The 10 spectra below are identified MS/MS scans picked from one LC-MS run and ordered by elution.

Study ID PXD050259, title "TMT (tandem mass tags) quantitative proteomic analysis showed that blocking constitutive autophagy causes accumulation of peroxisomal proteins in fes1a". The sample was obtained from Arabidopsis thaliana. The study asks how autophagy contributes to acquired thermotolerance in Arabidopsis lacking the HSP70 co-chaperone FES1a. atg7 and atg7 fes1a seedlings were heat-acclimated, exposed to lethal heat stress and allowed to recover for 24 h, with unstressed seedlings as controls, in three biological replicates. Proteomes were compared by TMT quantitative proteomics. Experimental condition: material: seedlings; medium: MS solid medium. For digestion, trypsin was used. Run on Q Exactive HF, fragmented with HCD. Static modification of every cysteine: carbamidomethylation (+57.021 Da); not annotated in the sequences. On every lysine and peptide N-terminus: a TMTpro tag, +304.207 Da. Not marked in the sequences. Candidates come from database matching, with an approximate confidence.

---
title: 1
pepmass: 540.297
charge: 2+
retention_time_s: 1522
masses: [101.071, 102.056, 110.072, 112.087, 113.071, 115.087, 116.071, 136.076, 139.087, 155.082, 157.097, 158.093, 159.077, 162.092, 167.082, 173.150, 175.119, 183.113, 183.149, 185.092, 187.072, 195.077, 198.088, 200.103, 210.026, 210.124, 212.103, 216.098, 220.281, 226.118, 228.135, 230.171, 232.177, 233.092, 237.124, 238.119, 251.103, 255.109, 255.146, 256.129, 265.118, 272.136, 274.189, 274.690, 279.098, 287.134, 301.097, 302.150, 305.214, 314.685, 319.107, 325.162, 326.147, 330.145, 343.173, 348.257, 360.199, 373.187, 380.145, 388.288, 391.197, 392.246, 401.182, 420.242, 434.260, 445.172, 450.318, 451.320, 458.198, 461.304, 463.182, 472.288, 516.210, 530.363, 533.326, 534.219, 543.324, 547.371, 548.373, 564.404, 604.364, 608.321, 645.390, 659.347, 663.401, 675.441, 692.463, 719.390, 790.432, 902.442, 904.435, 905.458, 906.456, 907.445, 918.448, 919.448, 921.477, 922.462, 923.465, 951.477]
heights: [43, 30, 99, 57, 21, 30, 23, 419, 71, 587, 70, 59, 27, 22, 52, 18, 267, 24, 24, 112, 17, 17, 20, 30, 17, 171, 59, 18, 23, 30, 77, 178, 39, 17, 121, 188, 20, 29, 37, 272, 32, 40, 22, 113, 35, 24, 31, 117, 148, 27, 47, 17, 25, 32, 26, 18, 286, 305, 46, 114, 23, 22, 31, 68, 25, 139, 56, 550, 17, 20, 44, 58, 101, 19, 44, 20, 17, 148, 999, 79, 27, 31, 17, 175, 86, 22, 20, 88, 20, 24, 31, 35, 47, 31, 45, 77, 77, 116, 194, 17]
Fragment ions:
112.087 → R-NH3 immonium
158.093 → y1-NH3
175.119 → y1
238.119 → y4(2+)
272.136 → y2-NH3
305.214 → whole tag
343.173 → y3-NH3
360.199 → y3
392.246 → a1
420.242 → b1
458.198 → y4-NH3
533.326 → b2
604.364 → b3
659.347 → y6
719.390 → b4
790.432 → b5
Call: DLADANR selected as M+1
Match confidence: 98%
Competing matches: none in contention
Theoretical neutral mass: 1077.5739 Da
Cleavages seen: 6 of 6

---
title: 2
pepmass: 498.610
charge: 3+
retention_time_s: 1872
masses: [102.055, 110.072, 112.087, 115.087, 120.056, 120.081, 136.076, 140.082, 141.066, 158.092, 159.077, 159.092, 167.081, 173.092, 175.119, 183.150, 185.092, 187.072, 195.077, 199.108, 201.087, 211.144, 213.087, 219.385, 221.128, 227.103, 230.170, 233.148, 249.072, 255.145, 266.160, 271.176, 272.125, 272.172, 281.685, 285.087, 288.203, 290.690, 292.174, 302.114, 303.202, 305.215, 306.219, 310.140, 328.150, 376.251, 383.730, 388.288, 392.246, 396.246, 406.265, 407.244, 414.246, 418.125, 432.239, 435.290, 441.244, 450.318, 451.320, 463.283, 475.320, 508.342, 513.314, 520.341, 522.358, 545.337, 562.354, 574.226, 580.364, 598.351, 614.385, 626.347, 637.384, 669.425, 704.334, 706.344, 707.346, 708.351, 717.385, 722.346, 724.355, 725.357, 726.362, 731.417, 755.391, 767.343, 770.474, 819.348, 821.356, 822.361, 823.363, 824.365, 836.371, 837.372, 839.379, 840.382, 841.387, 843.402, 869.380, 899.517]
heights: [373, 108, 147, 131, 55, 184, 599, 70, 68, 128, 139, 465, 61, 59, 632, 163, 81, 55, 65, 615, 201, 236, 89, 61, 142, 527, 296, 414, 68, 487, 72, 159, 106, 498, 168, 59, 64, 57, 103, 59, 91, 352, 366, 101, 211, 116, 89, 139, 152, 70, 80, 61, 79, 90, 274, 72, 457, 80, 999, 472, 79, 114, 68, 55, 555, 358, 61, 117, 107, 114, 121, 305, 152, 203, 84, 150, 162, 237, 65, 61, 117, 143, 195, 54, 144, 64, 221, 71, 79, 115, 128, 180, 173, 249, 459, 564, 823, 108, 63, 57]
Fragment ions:
102.055 → E immonium
136.076 → Y immonium
305.215 → whole tag
392.246 → b1
435.290 → a2
451.320 → y1
463.283 → b2
562.354 → y2-H2O
580.364 → y2
598.351 → a3
626.347 → b3
637.384 → y3
755.391 → b4
Call: SAYETGEK selected as M+1
Match confidence: 99%
Competing matches: none in contention
Theoretical neutral mass: 1491.8066 Da
Cleavages seen: 7 of 7

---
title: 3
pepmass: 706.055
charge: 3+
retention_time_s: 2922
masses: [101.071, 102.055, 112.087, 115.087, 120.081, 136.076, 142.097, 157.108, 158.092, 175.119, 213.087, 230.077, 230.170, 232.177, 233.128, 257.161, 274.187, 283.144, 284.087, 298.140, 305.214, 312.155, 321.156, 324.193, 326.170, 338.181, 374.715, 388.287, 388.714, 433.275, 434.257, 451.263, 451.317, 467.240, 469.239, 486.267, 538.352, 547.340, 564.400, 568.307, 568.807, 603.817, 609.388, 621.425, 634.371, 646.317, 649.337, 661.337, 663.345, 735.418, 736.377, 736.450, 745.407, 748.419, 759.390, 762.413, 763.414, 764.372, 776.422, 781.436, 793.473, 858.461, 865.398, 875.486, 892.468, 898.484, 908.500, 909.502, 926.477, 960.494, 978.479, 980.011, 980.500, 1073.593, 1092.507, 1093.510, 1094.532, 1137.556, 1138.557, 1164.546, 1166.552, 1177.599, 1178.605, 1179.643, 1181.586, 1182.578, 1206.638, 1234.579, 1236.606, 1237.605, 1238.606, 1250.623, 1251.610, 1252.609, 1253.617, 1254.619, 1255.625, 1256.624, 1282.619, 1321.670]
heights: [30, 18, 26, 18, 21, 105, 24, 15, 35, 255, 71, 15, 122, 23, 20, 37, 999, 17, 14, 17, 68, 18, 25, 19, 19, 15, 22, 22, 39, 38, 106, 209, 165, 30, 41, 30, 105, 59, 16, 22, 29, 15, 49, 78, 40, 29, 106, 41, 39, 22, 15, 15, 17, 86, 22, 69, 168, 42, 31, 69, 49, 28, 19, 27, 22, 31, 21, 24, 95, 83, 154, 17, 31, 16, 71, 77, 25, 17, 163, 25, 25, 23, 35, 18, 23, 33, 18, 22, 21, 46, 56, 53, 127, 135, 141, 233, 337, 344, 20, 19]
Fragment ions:
102.055 → E immonium
112.087 → R-NH3 immonium
120.081 → F immonium
136.076 → Y immonium
157.108 → y1-H2O
158.092 → y1-NH3
175.119 → y1
257.161 → y2-NH3
274.187 → y2
305.214 → whole tag
312.155 → int PDV
434.257 → b1
547.340 → b2
634.371 → b3
735.418 → a4
745.407 → b4-H2O
763.414 → b4
898.484 → a5
926.477 → b5
1073.593 → y8-NH3
1138.557 → b7
Call: ELSEYPDVRLWFVR selected as M+3
Match confidence: 99%
Competing matches: none in contention
Theoretical neutral mass: 2112.1329 Da
Cleavages seen: 8 of 13

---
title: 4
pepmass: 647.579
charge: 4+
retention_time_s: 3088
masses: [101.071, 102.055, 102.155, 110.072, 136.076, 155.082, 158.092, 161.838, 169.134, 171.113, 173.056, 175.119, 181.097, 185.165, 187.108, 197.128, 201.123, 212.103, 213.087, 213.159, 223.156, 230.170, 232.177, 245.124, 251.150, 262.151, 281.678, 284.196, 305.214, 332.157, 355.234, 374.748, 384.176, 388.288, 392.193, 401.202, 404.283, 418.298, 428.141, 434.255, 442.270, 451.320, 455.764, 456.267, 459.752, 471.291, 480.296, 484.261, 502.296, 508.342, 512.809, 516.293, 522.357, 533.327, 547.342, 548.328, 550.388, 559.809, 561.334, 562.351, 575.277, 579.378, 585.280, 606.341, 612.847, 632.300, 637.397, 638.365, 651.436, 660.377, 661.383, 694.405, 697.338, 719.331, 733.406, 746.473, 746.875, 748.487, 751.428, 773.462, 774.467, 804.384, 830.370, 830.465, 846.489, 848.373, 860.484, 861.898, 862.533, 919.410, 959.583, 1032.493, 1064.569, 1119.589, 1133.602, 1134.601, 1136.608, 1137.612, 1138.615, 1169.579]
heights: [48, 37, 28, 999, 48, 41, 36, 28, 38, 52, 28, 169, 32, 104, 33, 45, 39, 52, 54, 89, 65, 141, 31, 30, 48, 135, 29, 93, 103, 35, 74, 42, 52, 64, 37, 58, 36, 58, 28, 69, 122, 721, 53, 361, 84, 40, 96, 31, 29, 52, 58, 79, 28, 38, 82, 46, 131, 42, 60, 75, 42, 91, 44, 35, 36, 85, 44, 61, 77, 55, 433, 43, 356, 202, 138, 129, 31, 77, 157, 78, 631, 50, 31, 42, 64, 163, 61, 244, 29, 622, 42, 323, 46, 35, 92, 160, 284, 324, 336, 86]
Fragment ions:
101.071 → Q immonium
102.055 → E immonium
281.678 → y2-NH3(2+)
305.214 → whole tag
451.320 → y1
459.752 → b6(2+)
516.293 → b7(2+)
559.809 → b8(2+)
562.351 → y2-NH3
579.378 → y2
694.405 → y3
697.338 → b10(2+)
746.875 → b11(2+)
751.428 → y4
804.384 → b12(2+)
861.898 → b13(2+)
Call: RPGSSEISCDVDDIGDQK selected as M+1
Match confidence: 99%
Competing matches: none in contention
Theoretical neutral mass: 2585.2888 Da
Cleavages seen: 11 of 17

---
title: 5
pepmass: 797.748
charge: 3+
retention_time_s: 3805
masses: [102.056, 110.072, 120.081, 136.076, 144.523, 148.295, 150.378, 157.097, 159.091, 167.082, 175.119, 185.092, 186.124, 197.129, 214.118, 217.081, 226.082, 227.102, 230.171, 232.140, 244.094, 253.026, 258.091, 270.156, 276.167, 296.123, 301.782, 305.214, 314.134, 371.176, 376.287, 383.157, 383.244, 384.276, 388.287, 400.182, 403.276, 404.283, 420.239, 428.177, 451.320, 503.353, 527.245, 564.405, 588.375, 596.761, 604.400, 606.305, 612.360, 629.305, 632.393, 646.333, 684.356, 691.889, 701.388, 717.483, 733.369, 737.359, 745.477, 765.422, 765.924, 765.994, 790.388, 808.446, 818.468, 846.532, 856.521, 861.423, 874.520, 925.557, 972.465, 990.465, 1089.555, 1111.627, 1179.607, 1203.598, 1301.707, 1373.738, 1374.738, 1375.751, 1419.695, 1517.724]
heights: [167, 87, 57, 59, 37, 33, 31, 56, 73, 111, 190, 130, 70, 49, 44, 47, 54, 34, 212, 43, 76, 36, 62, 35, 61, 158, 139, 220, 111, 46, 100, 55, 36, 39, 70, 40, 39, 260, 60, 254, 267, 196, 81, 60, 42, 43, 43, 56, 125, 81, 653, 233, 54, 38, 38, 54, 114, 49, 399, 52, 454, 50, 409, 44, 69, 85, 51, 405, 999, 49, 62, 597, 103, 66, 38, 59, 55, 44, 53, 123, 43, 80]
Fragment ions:
102.056 → E immonium
157.097 → int PS-CO
167.082 → int PS-H2O
175.119 → y1
185.092 → int PS
186.124 → y3-H2O(2+)
214.118 → int NV
217.081 → int SE
226.082 → int EN-H2O
227.102 → int EP
244.094 → int EN
258.091 → int PC
276.167 → y2
296.123 → int EPS-H2O
305.214 → whole tag
314.134 → int EPS
371.176 → int PCL
376.287 → a1
404.283 → b1
428.177 → int PSEN
503.353 → b2
527.245 → int PSENV
604.400 → a3
629.305 → y5-NH3
632.393 → b3
646.333 → y5
717.483 → a4
733.369 → y6
745.477 → b4
790.388 → y7
846.532 → a5
856.521 → b5-H2O
861.423 → y8
874.520 → b5
972.465 → y9-H2O
990.465 → y9
1089.555 → y10
1203.598 → y11
1301.707 → b9
Call: VVEIEPSENVEAGSPCLTR selected as M+1
Match confidence: 99%
Competing matches: none in contention
Theoretical neutral mass: 2389.2120 Da
Cleavages seen: 14 of 18

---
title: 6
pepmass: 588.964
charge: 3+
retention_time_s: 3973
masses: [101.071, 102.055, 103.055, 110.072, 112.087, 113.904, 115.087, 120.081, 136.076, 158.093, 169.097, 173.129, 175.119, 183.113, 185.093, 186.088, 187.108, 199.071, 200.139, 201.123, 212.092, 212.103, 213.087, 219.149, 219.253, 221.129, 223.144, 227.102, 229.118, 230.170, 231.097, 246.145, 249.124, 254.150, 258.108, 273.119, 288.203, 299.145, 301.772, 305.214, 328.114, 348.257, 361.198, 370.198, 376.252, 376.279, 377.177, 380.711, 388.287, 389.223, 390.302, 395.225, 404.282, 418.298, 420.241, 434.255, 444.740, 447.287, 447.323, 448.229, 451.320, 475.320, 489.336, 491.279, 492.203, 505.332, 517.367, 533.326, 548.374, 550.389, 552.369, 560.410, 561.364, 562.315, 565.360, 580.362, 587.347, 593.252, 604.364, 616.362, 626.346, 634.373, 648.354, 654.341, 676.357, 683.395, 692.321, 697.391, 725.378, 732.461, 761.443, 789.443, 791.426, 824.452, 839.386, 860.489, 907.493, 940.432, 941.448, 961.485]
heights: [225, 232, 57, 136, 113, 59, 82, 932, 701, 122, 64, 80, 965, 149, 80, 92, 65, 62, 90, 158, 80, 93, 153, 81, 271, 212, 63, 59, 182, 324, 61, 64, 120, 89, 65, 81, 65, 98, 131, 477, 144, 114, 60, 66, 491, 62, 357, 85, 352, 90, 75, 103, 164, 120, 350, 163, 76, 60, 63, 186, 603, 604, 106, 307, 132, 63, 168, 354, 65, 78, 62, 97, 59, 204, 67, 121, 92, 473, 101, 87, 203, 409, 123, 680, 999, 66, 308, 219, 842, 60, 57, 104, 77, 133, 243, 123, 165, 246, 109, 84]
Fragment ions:
102.055 → E immonium
112.087 → R-NH3 immonium
120.081 → F immonium
136.076 → Y immonium
158.093 → y1-NH3
175.119 → y1
273.119 → y2-NH3
305.214 → whole tag
377.177 → y3
434.255 → b1
491.279 → b2
492.203 → y4
593.252 → y5
626.346 → a3
654.341 → b3
692.321 → y6
725.378 → b4
824.452 → b5
839.386 → y7
907.493 → b6-H2O
940.432 → y8
Call: EGYAVTFVTDSDR selected as M+1
Match confidence: 99%
Competing matches: none in contention
Theoretical neutral mass: 1762.8698 Da
Cleavages seen: 11 of 12

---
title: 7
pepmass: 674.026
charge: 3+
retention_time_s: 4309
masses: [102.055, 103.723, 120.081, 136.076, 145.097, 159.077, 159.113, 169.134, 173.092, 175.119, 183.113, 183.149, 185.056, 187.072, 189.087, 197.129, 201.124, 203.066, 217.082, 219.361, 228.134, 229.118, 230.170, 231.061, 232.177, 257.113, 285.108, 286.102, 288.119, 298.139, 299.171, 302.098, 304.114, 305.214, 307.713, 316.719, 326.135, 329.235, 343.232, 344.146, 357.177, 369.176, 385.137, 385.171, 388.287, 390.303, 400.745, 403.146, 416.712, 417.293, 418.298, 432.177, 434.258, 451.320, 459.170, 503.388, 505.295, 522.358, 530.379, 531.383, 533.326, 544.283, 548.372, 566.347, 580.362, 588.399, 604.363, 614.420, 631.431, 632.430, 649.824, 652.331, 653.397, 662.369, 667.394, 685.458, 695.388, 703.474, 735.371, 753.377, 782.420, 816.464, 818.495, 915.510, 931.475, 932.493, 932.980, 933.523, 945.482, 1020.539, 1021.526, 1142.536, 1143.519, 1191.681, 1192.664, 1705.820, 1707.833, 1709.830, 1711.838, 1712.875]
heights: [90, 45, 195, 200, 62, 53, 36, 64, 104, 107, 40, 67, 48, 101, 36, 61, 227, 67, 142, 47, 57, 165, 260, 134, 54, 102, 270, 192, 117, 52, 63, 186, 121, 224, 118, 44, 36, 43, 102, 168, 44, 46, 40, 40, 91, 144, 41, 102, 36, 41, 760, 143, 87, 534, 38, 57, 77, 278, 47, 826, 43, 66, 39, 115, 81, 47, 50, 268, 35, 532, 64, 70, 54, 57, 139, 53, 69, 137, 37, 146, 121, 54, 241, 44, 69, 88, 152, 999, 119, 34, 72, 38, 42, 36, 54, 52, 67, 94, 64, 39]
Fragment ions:
102.055 → E immonium
288.119 → int TAD
302.098 → int ADD
305.214 → whole tag
344.146 → int DDL
390.303 → a1
403.146 → int TADD
418.298 → b1
451.320 → y1
459.170 → int DDLD
503.388 → a2
531.383 → b2
544.283 → y7(2+)
580.362 → y2
614.420 → b3-H2O
632.430 → b3
685.458 → b4-H2O
703.474 → b4
818.495 → b5
915.510 → b6-H2O
933.523 → b6
Call: LITADDLDDAAEK with a sodium ion in place of a proton (+21.982 Da); the site is not settled
Match confidence: 90%
Competing matches: none in contention

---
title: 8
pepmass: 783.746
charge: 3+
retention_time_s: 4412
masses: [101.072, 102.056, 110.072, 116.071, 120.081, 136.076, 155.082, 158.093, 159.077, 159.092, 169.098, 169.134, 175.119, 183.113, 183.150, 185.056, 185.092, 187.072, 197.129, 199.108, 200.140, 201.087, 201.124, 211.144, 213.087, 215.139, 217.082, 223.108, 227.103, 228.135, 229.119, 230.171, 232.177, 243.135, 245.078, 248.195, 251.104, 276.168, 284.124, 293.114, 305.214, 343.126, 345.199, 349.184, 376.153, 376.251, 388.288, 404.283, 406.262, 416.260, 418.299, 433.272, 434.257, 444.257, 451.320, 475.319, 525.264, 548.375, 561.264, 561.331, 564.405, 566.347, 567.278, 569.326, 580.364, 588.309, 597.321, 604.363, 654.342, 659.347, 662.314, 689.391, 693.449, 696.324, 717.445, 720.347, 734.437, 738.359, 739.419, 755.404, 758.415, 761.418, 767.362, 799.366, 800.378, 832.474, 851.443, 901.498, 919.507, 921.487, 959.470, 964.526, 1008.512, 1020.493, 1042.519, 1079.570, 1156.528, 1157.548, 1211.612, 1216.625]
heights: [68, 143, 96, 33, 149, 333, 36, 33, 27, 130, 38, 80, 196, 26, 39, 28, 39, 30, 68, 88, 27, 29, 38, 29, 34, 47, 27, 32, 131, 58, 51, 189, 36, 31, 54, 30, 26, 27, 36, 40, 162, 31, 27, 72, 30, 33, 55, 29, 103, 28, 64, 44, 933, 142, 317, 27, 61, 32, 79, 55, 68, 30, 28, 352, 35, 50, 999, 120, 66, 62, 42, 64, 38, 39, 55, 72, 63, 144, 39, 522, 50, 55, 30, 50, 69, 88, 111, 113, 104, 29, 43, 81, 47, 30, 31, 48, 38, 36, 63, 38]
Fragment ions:
102.056 → E immonium
110.072 → H immonium
158.093 → y1-NH3
175.119 → y1
305.214 → whole tag
349.184 → y3
561.264 → y5
662.314 → y6
720.347 → b5-H2O
738.359 → b5
799.366 → y7
851.443 → b6
964.526 → b7
1156.528 → y10
Call: SSDGSILLIDEIHTPDSSR selected as M+3
Match confidence: 90%
Competing matches: none in contention
Theoretical neutral mass: 2345.2035 Da
Cleavages seen: 9 of 18

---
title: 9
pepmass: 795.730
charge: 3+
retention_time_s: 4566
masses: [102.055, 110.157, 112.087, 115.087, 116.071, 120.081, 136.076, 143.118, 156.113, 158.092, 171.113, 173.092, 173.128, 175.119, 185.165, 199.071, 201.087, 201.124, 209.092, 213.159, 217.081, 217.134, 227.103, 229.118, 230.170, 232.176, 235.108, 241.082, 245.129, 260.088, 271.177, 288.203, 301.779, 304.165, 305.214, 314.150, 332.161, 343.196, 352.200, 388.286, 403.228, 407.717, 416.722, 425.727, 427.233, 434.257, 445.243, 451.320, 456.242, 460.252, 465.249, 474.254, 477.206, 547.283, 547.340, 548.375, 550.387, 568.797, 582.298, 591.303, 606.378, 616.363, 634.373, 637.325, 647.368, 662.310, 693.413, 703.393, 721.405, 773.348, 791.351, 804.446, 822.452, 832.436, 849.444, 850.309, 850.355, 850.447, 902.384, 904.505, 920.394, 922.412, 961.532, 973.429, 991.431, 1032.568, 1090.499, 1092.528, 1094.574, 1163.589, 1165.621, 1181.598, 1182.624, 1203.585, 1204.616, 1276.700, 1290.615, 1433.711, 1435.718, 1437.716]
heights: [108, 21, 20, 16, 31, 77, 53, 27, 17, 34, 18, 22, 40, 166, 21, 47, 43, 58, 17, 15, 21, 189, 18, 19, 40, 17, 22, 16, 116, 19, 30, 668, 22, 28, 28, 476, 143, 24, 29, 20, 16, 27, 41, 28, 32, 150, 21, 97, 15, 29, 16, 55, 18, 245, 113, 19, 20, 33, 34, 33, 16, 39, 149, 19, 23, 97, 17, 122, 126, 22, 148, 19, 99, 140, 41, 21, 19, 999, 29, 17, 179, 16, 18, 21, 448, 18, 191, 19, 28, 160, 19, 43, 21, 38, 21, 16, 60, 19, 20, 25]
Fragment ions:
102.055 → E immonium
112.087 → R-NH3 immonium
120.081 → F immonium
143.118 → int VA-CO
158.092 → y1-NH3
171.113 → int VA
173.092 → int AE-CO
173.128 → int LS-CO
175.119 → y1
185.165 → int LV-CO
199.071 → int SE-H2O
201.087 → int AE
201.124 → int LS
209.092 → int EP-H2O
213.159 → int LV
217.081 → int SE
217.134 → int PF-CO
227.103 → int EP
229.118 → int DL
235.108 → int FS
245.129 → int PF
260.088 → int DSG
271.177 → y2-NH3
288.203 → y2
305.214 → whole tag
314.150 → int PFS-H2O
332.161 → int PFS
403.228 → y3
434.257 → b1
445.243 → int PFSL
460.252 → y4
547.283 → y5
547.340 → b2
606.378 → a3
616.363 → b3-H2O
634.373 → b3
662.310 → y6
693.413 → a4
703.393 → b4-H2O
721.405 → b4
773.348 → y7-H2O
791.351 → y7
822.452 → a5
832.436 → b5-H2O
850.447 → b5
902.384 → y8-H2O
920.394 → y8
973.429 → y9-H2O
991.431 → y9
1090.499 → y10
1094.574 → b7
1163.589 → b8-H2O
1181.598 → b8
1203.585 → y11
1290.615 → y12
Call: ELSSEPFSLVAEEDSGDLR selected as M+1
Match confidence: 99%
Competing matches: none in contention
Theoretical neutral mass: 2383.1716 Da
Cleavages seen: 17 of 18

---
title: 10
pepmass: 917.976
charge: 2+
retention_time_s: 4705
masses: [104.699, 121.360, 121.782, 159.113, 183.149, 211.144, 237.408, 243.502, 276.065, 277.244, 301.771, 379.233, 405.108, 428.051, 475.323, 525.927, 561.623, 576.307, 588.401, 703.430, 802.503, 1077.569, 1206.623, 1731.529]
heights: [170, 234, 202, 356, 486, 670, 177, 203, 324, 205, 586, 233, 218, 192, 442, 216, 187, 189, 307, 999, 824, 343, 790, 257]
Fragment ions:
183.149 → int PL-CO
211.144 → int PL
276.065 → int CD
405.108 → int CDE
475.323 → b2
588.401 → b3
703.430 → b4
802.503 → b5
1077.569 → b7
1206.623 → b8
Call: GILDVCDEPLVSVD
Match confidence: 85%
Competing matches: none in contention
Theoretical neutral mass: 1833.9355 Da
Cleavages seen: 6 of 13
Peptide ends: one end was not made by the enzyme